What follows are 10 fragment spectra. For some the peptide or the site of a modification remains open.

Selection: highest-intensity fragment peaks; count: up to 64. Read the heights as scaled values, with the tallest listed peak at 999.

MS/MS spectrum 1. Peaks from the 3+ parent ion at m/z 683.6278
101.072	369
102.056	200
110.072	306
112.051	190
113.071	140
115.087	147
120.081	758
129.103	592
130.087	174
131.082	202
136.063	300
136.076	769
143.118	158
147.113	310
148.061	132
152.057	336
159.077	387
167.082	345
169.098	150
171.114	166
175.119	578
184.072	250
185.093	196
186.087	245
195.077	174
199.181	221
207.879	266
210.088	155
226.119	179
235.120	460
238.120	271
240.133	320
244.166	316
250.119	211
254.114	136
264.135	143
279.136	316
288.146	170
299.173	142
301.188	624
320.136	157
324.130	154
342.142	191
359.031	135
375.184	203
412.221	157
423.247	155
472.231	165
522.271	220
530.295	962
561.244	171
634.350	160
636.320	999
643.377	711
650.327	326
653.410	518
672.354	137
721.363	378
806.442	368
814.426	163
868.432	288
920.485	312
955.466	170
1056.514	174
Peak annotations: 147.113: y1 +K, 244.166: y2 +P, 301.188: y3 +G, 530.295: y5 +TQ, 643.377: y6 +I, 806.442: y7 +Y, 920.485: y8 +N, 159.077: b2 +GT, 129.103: y1-H2O, 130.087: y1-NH3, 412.221: y4-NH3, 672.354: y13-H3PO4++, 342.142: b4-H3PO4, 131.082: a2, 101.072: immonium Q, 136.076: immonium Y
Possible sequences:
#1 GTS[Phospho]NPAS[Phospho]PSGLNYITQGPK (65%)
#2 GTS[Phospho]NPASPS[Phospho]GLNYITQGPK (20%)
#3 GTSNPAS[Phospho]PS[Phospho]GLNYITQGPK (10%)
The fragments leave the site open.
Measured neutral mass: 2047.862 Da

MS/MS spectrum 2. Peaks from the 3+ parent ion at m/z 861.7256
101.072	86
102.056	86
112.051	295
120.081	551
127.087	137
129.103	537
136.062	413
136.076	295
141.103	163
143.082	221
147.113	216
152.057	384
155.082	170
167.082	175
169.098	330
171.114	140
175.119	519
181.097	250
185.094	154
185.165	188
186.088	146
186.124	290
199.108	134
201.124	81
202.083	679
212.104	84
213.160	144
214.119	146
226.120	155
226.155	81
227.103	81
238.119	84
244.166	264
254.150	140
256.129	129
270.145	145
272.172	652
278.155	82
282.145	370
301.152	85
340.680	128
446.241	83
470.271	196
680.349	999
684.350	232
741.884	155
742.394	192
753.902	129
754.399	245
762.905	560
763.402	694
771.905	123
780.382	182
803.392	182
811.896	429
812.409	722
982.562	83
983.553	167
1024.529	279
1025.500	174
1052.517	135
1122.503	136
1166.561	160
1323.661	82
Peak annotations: 175.119: y1 +R, 446.241: y4 +AAE, 680.349: y6 +PH, 340.680: y6++, 1052.517: y10, 1166.561: y11 +N, 780.382: y16++, 270.145: b3-H3PO4, 102.056: immonium E
Possible sequences:
#1 S[Phospho]SLASNNAAAGPGPAANGSLDPHAAER (30%)
#2 SSLAS[Phospho]NNAAAGPGPAANGSLDPHAAER (30%)
#3 SS[Phospho]LASNNAAAGPGPAANGSLDPHAAER (25%)
The fragments leave the site open.
Measured neutral mass: 2582.155 Da

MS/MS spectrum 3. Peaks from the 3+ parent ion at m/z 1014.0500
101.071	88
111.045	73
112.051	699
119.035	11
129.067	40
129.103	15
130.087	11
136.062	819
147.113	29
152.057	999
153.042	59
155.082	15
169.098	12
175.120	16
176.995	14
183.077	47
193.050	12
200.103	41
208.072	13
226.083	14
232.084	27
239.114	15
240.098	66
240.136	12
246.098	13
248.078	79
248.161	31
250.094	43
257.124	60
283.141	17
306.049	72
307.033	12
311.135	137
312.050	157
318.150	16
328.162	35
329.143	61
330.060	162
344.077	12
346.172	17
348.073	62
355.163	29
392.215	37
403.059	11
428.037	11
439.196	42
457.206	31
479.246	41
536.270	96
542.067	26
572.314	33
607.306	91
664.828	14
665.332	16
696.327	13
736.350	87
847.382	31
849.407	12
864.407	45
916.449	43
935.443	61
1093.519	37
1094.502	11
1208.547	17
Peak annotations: 147.113: y1 +K, 248.161: y2 +T, 392.215: y4 +GS, 479.246: y5 +S, 536.270: y6 +G, 607.306: y7 +A, 736.350: y8 +E, 864.407: y9 +Q, 935.443: y10 +A, 1093.519: y12 +GT, 1208.547: y13 +D, 329.143: b3 +EAQ, 457.206: b4 +Q, 696.327: b7 +PAA, 129.103: y1-H2O, 130.087: y1-NH3, 847.382: y9-NH3, 183.077: b2-H2O, 311.135: b3-H2O, 439.196: b4-H2O, 101.071: immonium Q
Possible sequences:
#1 EAQQPAADES[Phospho]GS[Phospho]EDEGADGTAQEAGSGSTK (85%)
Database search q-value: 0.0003 | Measured neutral mass: 3039.128 Da

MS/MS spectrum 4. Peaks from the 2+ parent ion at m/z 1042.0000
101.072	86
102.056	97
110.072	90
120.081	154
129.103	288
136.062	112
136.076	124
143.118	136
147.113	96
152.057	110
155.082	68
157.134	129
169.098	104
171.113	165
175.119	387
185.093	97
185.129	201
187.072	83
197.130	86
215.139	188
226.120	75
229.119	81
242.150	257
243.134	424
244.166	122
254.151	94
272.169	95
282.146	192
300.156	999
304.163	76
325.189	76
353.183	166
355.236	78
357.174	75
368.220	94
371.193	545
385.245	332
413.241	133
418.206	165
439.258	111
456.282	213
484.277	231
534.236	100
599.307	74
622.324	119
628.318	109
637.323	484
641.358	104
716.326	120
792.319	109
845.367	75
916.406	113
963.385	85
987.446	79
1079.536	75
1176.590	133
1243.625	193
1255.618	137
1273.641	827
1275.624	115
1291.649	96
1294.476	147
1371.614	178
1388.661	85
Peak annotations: 175.119: y1 +R, 916.406: y8, 1371.614: y13, 243.134: b2 +IE, 300.156: b3 +G, 413.241: b4 +I, 484.277: b5 +A, 418.206: y4-H3PO4, 1079.536: y11-H3PO4, 1176.590: y12-H3PO4, 1273.641: y13-H3PO4, 637.323: y13-H3PO4++, 1388.661: y14-H3PO4, 282.146: b3-H2O, 215.139: a2, 385.245: a4, 456.282: a5, 143.118: int(GI-CO), 157.134: int(IA-CO), 171.113: int(GI), 185.093: int(PS), 185.129: int(IA), 187.072: int(EG), 229.119: int(ID), 242.150: int(GIA), 355.236: int(GIAI), 371.193: int(EGIA), 102.056: immonium E
Possible sequences:
#1 IEGIAIDPPSSSSSLLSSS[Phospho]R (40%)
#2 IEGIAIDPPSSSSSLLS[Phospho]SSR (35%)
#3 IEGIAIDPPSSSSSLLSS[Phospho]SR (20%)
The fragments leave the site open.
Measured neutral mass: 2081.985 Da

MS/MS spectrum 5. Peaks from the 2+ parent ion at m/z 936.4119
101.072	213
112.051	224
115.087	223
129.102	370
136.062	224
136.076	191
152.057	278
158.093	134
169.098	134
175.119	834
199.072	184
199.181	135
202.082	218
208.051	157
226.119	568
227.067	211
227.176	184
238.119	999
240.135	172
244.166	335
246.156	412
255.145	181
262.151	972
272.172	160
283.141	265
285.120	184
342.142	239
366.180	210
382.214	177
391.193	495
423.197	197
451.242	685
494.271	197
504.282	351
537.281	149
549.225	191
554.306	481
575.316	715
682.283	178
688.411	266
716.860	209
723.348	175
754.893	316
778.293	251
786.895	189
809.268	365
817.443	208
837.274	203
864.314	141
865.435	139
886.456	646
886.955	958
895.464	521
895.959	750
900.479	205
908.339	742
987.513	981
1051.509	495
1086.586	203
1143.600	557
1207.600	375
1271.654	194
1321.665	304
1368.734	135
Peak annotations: 175.119: y1 +R, 262.151: y2 +S, 391.193: y3 +E, 504.282: y4 +L, 575.316: y5 +A, 817.443: y7 +EI, 1051.509: y9 +SM[Oxidation], 1207.600: y11 +GV, 716.860: y13++ +PQ, 202.082: b2 +SN, 158.093: y1-NH3, 900.479: y8-CH4SO, 987.513: y9-CH4SO, 1086.586: y10-CH4SO, 1143.600: y11-CH4SO, 1271.654: y12-CH4SO, 786.895: y15-H3PO4++, 285.120: b3-H3PO4, 342.142: b4-H3PO4, 723.348: b8-H3PO4, 283.141: int(GPQ), 101.072: immonium Q
Possible sequences:
#1 SNT[Phospho]GPQGVSM[Oxidation]EIALESR (95%)
#2 S[Phospho]NTGPQGVSM[Oxidation]EIALESR (5%)
The fragments leave the site open.
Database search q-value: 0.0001 | Measured neutral mass: 1870.809 Da

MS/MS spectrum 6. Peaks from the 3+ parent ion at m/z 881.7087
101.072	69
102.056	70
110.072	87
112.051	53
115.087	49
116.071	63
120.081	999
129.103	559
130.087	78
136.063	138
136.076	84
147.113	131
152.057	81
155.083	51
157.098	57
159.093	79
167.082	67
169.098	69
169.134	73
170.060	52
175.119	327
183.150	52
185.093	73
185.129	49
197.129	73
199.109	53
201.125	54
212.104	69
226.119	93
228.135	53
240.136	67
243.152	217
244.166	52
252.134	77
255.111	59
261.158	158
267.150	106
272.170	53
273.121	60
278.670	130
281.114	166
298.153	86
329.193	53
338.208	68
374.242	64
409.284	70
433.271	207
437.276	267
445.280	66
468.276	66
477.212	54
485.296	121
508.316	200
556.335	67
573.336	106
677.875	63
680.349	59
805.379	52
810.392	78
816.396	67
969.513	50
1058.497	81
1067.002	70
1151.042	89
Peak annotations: 175.119: y1 +R, 485.296: y4 +PGR, 243.152: y4++, 556.335: y5 +A, 278.670: y5++, 433.271: y8++ +PVL, 468.276: y4-NH3, 573.336: y11-H3PO4++, 298.153: b2-NH3, 102.056: immonium E, 159.093: immonium W
Possible sequences:
#1 KWDEEEEESS[Phospho]APNS[Phospho]PVLAPGRR (35%)
#2 KWDEEEEES[Phospho]SAPNS[Phospho]PVLAPGRR (25%)
The fragments leave the site open.
Measured neutral mass: 2642.104 Da

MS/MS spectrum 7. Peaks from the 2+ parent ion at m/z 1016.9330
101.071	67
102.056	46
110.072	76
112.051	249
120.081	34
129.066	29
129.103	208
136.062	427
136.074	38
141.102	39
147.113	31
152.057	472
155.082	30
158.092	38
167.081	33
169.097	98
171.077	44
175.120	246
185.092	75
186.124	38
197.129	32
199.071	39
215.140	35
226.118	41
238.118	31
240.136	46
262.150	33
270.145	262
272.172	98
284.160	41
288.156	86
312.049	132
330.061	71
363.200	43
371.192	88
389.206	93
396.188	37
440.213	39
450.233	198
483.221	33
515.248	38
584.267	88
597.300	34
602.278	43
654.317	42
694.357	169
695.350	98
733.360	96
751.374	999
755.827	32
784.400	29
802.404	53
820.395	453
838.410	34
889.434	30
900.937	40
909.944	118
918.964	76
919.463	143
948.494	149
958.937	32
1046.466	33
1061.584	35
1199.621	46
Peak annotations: 175.120: y1 +R, 262.150: y2 +S, 363.200: y3 +T, 450.233: y4 +S, 597.300: y5 +F, 654.317: y6 +G, 751.374: y7 +P, 1046.466: y9 +KS[Phospho], 288.156: b3 +SSL, 389.206: b4 +T, 158.092: y1-NH3, 733.360: y7-H2O, 820.395: y8-H3PO4, 948.494: y9-H3PO4, 1061.584: y10-H3PO4, 270.145: b3-H2O, 371.192: b4-H2O, 515.248: b6-H2O, 602.278: b7-H3PO4, 889.434: b10-H3PO4, 155.082: int(PG), 197.129: int(LT-H2O), 215.140: int(LT), 120.081: immonium F
Possible sequences:
#1 SSLTSGS[Phospho]SSIKS[Phospho]PGFSTSR (30%)
#2 SSLTSGSS[Phospho]SIKS[Phospho]PGFSTSR (25%)
#3 SSLTSGSSS[Phospho]IKS[Phospho]PGFSTSR (20%)
#4 SSLTS[Phospho]GSSSIKS[Phospho]PGFSTSR (20%)
The fragments leave the site open.
Measured neutral mass: 2031.851 Da

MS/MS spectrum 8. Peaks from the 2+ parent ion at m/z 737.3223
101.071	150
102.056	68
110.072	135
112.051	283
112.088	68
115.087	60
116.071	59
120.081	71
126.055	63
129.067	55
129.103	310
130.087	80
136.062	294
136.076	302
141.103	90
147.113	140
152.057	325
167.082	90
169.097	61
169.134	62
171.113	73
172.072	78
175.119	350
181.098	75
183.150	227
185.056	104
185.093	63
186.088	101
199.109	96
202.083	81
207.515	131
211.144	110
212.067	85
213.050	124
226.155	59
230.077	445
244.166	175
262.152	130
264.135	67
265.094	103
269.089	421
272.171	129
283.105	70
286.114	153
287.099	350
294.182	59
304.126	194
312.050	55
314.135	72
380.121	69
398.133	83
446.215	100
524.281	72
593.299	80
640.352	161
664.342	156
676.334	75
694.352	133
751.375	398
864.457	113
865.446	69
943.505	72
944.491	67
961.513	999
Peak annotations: 175.119: y1 +R, 262.152: y2 +S, 524.281: y4 +YV, 230.077: b2 +DN, 287.099: b3 +G, 593.299: y5-H3PO4, 664.342: y6-H3PO4, 751.375: y7-H3PO4, 864.457: y8-H3PO4, 961.513: y9-H3PO4, 212.067: b2-H2O, 213.050: b2-NH3, 269.089: b3-H2O, 398.133: b4-NH3, 202.083: a2, 172.072: int(NG), 183.150: int(PL-CO), 186.088: int(GQ), 211.144: int(PL), 101.071: immonium Q, 112.088: immonium R-NH3, 136.076: immonium Y
Possible sequences:
#1 DNGQPLSAS[Phospho]YVSR (98%)
Measured neutral mass: 1472.630 Da

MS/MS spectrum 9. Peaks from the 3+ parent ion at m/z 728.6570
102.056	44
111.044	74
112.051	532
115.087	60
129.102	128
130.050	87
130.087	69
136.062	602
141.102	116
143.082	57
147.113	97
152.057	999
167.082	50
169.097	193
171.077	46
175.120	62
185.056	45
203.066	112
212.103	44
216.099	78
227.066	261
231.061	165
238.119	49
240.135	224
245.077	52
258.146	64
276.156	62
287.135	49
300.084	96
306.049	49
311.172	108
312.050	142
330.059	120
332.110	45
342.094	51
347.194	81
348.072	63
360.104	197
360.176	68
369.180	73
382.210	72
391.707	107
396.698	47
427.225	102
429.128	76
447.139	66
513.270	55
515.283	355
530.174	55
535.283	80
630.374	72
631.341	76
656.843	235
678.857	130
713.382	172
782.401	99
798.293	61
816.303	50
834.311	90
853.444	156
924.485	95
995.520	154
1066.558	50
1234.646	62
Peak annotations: 147.113: y1 +K, 347.194: y3 +EA, 515.283: y5 +PA, 258.146: b2 +KE, 287.135: b5++ +GEE, 129.102: y1-H2O, 130.087: y1-NH3, 240.135: b2-H2O, 102.056: immonium E
Possible sequences:
#1 KEGEEEVKAEETET[Phospho]PAEAK (60%)
#2 KEGEEEVKAEET[Phospho]ETPAEAK (30%)
The fragments leave the site open.
Measured neutral mass: 2182.949 Da

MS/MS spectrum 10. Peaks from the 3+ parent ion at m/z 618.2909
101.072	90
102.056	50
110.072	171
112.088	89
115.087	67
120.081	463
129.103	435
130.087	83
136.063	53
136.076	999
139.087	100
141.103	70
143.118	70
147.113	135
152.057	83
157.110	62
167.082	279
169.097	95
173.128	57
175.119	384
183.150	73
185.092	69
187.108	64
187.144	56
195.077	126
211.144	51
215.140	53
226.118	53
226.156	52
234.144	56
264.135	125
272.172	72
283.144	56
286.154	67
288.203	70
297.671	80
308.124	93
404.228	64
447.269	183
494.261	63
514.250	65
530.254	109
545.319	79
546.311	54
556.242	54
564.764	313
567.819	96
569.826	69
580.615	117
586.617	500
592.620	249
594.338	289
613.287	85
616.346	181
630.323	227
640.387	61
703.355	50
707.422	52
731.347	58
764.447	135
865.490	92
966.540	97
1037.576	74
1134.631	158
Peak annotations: 175.119: y1 +R, 447.269: y4 +GSK, 594.338: y5 +F, 297.671: y5++, 707.422: y6 +I, 764.447: y7 +G, 865.490: y8 +T, 966.540: y9 +T, 1037.576: y10 +A, 1134.631: y11 +P, 567.819: y11++, 616.346: y12++ +P, 308.124: b3 +SGY, 157.110: y1-H2O, 112.088: immonium R-NH3, 120.081: immonium F, 136.076: immonium Y
Possible sequences:
#1 SGYFS[Phospho]PPATTGIFGSKR (95%)
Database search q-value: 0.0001 | Measured neutral mass: 1851.851 Da

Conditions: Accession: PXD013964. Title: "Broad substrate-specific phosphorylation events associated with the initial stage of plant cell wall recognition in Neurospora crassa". Source species: Neurospora crassa. Protease: trypsin. The instrument was Q Exactive.